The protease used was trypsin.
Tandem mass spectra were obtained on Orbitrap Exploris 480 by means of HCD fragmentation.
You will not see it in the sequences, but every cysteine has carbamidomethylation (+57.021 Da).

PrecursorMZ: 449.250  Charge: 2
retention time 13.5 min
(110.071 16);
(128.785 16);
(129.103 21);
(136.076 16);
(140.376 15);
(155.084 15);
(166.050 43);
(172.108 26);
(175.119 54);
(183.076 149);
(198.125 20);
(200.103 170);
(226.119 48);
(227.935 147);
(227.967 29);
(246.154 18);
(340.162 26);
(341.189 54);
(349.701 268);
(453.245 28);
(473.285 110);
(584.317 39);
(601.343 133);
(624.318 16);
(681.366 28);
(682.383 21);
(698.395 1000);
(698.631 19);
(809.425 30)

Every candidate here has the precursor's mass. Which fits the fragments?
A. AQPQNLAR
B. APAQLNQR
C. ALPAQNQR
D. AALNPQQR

Answer: A

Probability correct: 99%
Marked peaks: 172.108 is a2, 175.119 is y1, 183.076 is b2-NH3, 198.125 is int. QP-CO, 200.103 is b2, 226.119 is int. QP, 246.154 is y2, 340.162 is int. PQN, 341.189 is y6-NH3²⁺, 349.701 is y6²⁺, 453.245 is int. PQNL, 473.285 is y4, 584.317 is y5-NH3, 601.343 is y5, 681.366 is y6-NH3, 698.395 is y6, 809.425 is y7-NH3